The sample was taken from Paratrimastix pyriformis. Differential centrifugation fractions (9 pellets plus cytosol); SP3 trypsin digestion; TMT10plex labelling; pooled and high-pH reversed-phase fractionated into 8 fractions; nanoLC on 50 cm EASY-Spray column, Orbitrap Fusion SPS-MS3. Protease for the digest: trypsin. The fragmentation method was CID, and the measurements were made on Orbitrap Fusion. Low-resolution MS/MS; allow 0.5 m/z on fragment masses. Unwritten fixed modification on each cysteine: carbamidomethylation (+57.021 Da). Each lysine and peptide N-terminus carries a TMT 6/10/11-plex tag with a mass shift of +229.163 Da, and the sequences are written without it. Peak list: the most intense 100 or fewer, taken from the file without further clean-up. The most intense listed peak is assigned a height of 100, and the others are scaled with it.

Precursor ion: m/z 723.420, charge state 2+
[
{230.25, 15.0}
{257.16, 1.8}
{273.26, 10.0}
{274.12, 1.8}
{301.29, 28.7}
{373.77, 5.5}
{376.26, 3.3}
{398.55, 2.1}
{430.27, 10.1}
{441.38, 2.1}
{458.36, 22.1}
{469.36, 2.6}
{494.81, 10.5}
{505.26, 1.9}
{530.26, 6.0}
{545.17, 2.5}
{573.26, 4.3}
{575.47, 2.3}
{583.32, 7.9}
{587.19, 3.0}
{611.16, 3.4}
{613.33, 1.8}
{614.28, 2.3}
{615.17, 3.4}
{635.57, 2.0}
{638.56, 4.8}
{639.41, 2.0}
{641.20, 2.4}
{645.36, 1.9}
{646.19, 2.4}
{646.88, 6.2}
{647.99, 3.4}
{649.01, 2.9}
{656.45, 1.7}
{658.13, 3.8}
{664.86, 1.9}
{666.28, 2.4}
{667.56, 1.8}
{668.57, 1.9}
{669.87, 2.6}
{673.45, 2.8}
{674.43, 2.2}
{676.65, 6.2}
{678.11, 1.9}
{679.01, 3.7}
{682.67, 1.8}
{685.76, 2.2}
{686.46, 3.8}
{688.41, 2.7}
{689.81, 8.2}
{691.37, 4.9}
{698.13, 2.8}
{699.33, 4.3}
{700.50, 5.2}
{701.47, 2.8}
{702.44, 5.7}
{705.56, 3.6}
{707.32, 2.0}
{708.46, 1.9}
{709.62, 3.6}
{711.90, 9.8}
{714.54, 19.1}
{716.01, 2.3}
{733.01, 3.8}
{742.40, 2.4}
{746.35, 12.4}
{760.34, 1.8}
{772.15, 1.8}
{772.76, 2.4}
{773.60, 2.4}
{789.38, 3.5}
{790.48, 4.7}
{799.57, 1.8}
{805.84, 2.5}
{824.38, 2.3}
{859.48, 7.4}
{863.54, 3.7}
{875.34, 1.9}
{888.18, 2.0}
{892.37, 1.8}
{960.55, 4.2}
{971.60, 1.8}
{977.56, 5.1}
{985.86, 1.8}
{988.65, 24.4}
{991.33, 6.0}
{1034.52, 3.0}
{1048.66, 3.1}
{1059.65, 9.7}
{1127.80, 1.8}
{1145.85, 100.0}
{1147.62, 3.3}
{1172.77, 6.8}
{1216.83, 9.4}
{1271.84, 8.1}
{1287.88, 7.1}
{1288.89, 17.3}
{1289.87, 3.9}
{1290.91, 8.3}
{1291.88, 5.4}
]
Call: APANYLEALVR
Match confidence: 0.99
Matched intensity: 47%; Protein match: Vacuolar protein 8 (PAPYR_2405, A0ABQ8UQA5); Residues: 3529-3539; Stretches of unproven order: none
Assignments:
- 273.26: a(1)
- 301.29: b(1)
- 458.36: y(4)
- 469.36: b(3)
- 583.32: b(4)
- 700.50: y(6)
- 701.47: y(6) iso1
- 714.54: parent-H2O^2
- 746.35: b(5)
- 859.48: b(6)
- 863.54: y(7)
- 977.56: y(8)
- 988.65: b(7)
- 1048.66: y(9)
- 1059.65: b(8)
- 1145.85: y(10)
- 1172.77: b(9)
- 1271.84: b(10)